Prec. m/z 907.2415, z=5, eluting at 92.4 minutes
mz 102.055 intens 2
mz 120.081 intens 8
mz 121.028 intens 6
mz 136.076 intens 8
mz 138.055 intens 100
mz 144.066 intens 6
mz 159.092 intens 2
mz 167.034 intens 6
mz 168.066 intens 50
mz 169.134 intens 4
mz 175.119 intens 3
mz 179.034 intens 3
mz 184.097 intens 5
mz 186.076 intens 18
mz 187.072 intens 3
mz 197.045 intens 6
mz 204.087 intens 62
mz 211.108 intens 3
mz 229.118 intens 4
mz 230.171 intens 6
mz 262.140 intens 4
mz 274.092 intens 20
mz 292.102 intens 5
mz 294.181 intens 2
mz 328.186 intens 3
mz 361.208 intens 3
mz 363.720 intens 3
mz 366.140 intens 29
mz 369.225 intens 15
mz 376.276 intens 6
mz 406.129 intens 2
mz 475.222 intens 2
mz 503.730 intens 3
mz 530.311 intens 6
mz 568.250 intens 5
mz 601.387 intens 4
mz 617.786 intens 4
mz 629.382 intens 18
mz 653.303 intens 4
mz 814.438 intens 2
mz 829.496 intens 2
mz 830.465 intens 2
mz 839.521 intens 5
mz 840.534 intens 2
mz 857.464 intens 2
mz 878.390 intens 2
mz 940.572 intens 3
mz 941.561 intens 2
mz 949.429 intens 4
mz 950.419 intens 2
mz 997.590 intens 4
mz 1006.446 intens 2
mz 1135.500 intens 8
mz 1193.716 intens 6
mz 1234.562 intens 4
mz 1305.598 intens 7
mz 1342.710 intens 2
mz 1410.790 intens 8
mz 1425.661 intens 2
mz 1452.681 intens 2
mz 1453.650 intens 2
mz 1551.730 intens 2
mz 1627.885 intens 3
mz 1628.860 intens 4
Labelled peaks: none made
Proposed peptides: not identified
Observed mass: 4531.171 Da

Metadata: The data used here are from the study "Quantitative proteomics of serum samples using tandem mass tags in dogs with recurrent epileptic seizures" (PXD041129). The origin of the sample is Canis lupus. Serum proteomes of dogs were compared across four groups: healthy controls, idiopathic epilepsy with antiepileptic medication, idiopathic epilepsy without medication, and structural epilepsy. Samples were labeled with TMT six-plex and pooled with an internal standard. Experimental condition: material: serum. Digestion enzyme: trypsin. The measurements were made on Q Exactive.